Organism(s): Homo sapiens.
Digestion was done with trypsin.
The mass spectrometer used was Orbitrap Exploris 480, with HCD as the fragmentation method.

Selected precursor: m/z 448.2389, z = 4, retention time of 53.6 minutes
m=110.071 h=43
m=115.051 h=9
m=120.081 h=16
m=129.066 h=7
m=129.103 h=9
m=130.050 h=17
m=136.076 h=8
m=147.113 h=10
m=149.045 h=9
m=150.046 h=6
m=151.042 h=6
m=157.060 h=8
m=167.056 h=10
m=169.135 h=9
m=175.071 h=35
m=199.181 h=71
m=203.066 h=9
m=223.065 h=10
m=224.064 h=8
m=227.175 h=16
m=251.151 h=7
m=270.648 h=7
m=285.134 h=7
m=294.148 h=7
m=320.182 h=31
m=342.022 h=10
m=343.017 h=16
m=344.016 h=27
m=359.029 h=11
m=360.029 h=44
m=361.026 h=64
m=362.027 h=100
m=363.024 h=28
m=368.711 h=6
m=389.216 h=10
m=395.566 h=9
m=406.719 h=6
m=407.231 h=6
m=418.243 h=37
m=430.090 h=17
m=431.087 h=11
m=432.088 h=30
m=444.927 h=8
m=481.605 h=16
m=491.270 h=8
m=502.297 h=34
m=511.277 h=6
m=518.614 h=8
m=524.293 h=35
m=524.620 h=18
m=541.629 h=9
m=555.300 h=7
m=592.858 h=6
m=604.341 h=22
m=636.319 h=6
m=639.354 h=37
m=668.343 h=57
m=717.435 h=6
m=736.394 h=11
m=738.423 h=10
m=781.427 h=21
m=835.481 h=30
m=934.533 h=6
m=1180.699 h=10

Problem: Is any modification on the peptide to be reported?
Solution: No modification to report.

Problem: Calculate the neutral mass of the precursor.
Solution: Multiplying (m/z − 1.00728) by 4 gives a neutral mass of 1788.926 Da.

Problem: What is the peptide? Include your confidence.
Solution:
- DSQQFHLVPVHLDRV 99%

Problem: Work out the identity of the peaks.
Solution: [(110.071, "Imm-H"), (120.081, "Imm-F"), (175.071, "a2"), (203.066, "b2"), (320.182, "y5++"), (389.216, "y3"), (395.566, "y10+++"), (418.243, "y7++"), (502.297, "y4"), (592.858, "y10++"), (636.319, "b11-NH3++"), (639.354, "y5"), (738.423, "y6"), (835.481, "y7"), (934.533, "y8")]

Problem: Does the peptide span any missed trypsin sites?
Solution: The missed-cleavage count is 1, with no cut after R14.

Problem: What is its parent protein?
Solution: Ribonuclease 7 (RNASE7, Q9H1E1), residues 141 to 155.

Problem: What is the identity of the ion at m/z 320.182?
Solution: The peak at m/z 320.182 is assigned to y5++, which represents the last 5 residues (HLDRV), charge 2+.